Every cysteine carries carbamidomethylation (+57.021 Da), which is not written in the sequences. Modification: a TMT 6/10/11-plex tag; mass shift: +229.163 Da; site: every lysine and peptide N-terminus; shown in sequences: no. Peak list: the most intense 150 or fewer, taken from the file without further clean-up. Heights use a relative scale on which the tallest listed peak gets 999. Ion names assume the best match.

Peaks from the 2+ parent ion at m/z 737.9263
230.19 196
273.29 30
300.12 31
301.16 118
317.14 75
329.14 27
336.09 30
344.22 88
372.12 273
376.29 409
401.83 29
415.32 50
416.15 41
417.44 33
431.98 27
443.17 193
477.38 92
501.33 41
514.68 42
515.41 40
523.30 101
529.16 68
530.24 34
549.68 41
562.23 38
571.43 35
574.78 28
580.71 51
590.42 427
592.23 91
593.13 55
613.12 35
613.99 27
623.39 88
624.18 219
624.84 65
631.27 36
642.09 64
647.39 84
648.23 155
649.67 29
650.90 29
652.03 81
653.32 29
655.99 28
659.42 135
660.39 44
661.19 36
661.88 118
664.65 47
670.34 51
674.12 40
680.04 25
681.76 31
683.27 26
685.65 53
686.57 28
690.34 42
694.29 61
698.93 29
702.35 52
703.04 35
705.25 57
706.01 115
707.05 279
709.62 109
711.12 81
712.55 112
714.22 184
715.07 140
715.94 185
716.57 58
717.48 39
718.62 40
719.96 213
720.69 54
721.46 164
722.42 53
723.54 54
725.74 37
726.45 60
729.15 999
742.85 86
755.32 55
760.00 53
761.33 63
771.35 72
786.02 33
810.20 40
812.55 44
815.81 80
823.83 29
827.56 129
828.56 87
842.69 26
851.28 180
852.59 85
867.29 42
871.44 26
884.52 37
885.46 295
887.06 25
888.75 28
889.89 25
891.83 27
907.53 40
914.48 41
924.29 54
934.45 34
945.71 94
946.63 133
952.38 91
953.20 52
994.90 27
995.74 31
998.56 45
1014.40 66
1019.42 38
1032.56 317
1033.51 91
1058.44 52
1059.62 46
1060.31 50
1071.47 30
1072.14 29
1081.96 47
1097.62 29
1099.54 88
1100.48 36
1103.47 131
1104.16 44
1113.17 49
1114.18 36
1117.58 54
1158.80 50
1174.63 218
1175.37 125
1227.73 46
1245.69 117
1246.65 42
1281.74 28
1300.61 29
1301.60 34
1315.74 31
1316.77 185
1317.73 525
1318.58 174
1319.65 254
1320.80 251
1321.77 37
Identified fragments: 376.29 y_1 +K, 523.30 y_2 +F, 624.18 y_3 +T, 885.46 y_5 +FN, 1032.56 y_6 +F, 1103.47 y_7 +A, 1174.63 y_8 +A, 301.16 b_1 +A, 372.12 b_2 +A, 443.17 b_3 +A, 590.42 b_4 +F, 851.28 b_6 +FN, 952.38 b_7 +T, 1099.54 b_8 +F, 721.46 y_4-NH3, 934.45 b_7-H2O, 344.22 a_2, 415.32 a_3, 729.15 parent-H2O^2, 722.42 y_4-NH3+i, 953.20 b_7+i, 1033.51 y_6+i, 1100.48 b_8+i
Candidate sequences:
* AAAFFNTFK [0.99]
Modifications: only the fixed ones | Intensity explained: 35% | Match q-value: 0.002 | From protein: Mucin-5AC (MUC5AC, P98088) | Position in protein: 593-601 | Protein's organism: Homo sapiens | Neutral mass: 1473.838 Da | Termini: one end was not made by the enzyme | Residues whose order the peaks leave open: F5-N6

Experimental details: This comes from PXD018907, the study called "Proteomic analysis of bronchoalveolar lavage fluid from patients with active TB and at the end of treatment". The sample material stems from Homo sapiens. Exploratory study of the host proteome in bronchoalveolar lavage fluid supernatant from tuberculosis patients, comparing active pretreatment TB cases with clinically cured patients at the end of standard 6-month therapy (one of whom later relapsed). All ten patient samples were multiplexed in a single TMT 10-plex set and fractionated into 10 fractions before LC-MS. The sample: material: bronchoalveolar lavage fluid supernatant; mixed groups: active TB pretreatment and end of treatment in one TMT set; extract: albumin and IgG depleted, C18 StageTip fractionated peptides; fraction: fraction 10. The protease here was trypsin. Fragmentation was carried out by CID, with Orbitrap Fusion Lumos as the instrument. MS2 resolution: low (0.5 m/z tolerance).